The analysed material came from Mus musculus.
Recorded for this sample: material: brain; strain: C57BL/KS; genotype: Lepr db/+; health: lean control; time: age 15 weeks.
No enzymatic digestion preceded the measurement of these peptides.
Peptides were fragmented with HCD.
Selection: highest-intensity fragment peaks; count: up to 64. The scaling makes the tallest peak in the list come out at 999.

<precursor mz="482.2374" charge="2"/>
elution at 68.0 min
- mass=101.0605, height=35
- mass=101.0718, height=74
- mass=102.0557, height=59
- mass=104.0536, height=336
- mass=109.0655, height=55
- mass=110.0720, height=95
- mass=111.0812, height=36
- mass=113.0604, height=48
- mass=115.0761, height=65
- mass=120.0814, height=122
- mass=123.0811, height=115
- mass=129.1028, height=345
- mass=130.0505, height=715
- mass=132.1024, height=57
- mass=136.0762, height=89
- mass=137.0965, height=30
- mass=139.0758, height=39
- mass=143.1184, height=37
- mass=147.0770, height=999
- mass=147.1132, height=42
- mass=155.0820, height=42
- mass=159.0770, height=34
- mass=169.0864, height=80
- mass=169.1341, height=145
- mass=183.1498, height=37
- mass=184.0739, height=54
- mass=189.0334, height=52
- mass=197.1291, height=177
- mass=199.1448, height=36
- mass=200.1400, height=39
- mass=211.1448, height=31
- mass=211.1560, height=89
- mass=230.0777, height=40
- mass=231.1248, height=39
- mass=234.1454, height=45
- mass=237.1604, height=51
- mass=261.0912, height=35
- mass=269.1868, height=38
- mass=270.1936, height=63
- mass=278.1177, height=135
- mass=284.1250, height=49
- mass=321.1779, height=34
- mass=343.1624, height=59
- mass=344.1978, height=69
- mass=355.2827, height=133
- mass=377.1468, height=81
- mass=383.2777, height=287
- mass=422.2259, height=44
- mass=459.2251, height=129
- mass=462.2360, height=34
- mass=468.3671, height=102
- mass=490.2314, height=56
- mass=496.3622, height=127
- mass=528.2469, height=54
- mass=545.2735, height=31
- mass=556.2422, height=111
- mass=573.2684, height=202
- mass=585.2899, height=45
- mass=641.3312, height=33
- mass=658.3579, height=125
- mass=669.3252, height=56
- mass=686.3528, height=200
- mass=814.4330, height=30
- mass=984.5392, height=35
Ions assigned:
  147.0770 y1
  278.1177 y2
  197.1291 b2
  344.1978 b3
  459.2251 b4
  573.2684 b5
  686.3528 b6
  130.0505 y1-NH3
  261.0912 y2-NH3
  556.2422 b5-NH3
  669.3252 b6-NH3
  169.1341 a2
  545.2735 a5
  658.3579 a6
  230.0777 internal DN
  343.1624 internal DNL
  377.1468 internal FDN
  490.2314 internal FDNL
  101.0718 Q immonium
  104.0536 M immonium
  120.0814 F immonium
Best match: PVFDNLMQ
Probability correct: 98%
Other possibilities: none in contention
Monoisotopic mass: 962.4532 Da
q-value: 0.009
Observed mass: 962.460 Da